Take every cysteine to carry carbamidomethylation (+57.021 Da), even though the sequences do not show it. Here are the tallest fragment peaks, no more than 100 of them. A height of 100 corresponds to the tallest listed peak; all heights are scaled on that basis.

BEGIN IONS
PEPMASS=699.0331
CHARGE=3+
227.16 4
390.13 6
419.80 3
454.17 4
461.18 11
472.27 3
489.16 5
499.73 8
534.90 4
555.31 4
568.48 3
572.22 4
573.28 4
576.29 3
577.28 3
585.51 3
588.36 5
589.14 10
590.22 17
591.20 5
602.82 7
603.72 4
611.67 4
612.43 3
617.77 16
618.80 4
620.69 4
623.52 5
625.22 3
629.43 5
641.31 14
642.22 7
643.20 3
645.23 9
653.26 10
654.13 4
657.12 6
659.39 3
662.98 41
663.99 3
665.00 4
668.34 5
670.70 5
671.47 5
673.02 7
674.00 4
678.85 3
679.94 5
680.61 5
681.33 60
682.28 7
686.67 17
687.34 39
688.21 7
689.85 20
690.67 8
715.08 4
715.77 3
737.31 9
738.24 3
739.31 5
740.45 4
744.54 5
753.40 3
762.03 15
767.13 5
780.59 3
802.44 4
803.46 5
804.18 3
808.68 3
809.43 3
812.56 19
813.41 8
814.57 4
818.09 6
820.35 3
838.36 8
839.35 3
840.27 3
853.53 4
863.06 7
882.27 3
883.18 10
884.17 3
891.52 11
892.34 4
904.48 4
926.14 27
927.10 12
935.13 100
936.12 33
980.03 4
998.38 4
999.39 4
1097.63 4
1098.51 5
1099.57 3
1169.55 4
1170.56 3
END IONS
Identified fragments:
ion	m/z
y3 +TNR	390.13
y4 +A	461.18
y5 +E	590.22
y6 +F	737.31
y7 +T	838.36
y8 +C	998.38
y11++ +PSV	641.31
y13++ +LK	762.03
y14++ +T	812.56
y16++ +GT	891.52
y17++ +S	935.13
b2 +LL	227.16
b5 +SGT	472.27
b6 +T	573.28
b11	1097.63
y5-H2O	572.22
y7-H2O	820.35
y17-H2O++	926.14
b6-H2O	555.31
b7-H2O	668.34
y5 isotope	591.20
y6 isotope	738.24
y7 isotope	839.35
Leading candidate: LLSGTTLKPSVCTFEATNR 0.99
PTMs: only the fixed ones | Chemical formula: C90H151N25O30S | Error: -0.2 ppm | Bond coverage: 11 of 18 | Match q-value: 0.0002 | Residues the ladder does not order: G4-T5, L7-K8, P9-V11, T17-R19

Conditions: The sample derives from Chlamydomonas reinhardtii. Conditions of this sample: run type: fraction series; strain: UTEX 2337 (cell wall-less); material: whole cells; extract: nuclear extract (CelLytic PN kit); method: size exclusion fractionation (BioSep-SEC-s4000), Orbitrap Fusion; fraction: 14. Protein cleavage by trypsin. Expect fragment mass errors of up to 0.5 m/z.